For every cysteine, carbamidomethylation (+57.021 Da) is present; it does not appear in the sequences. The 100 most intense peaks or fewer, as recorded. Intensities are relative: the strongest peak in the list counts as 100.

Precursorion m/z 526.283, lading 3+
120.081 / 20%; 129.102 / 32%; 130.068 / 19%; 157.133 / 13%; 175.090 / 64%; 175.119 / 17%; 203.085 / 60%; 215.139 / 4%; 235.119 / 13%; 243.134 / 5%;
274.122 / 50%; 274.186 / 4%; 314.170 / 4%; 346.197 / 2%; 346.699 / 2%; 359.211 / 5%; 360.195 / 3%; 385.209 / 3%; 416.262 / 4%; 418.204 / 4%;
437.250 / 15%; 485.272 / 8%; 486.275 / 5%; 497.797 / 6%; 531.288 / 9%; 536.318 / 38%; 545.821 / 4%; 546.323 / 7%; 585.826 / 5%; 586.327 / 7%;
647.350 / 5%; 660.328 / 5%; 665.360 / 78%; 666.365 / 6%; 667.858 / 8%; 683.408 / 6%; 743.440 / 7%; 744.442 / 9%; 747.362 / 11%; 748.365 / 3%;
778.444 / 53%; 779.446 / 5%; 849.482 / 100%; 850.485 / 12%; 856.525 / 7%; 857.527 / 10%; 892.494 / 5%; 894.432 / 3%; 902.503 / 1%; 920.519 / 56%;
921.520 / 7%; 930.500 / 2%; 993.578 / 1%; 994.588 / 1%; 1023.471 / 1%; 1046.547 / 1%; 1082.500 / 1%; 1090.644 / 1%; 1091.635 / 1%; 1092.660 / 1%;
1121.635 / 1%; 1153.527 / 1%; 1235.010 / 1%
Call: KLALQEFSELNER (prob. 90%)
Modified residues: none
Calculated mass: 1575.8257 Da
Intensity explained: 9%
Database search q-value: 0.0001
Taxon: Homo sapiens
Measured neutral mass: 1575.827 Da
Residues the ladder does not order: K1-Q5, N11-E12
Annotation: 120.08 is imm F, 175.12 is y1+, 418.20 is y3+, 531.29 is y4+, 660.33 is y5+, 683.41 is b6+, 747.36 is y6+, 748.37 is y6+ isotope, 894.43 is y7+, 1023.47 is y8+, 1046.55 is b9+

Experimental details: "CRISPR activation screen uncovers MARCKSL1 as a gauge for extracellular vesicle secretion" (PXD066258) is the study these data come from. Sample source (organism): Homo sapiens. The digesting enzyme was trypsin. The fragmentation method was HCD.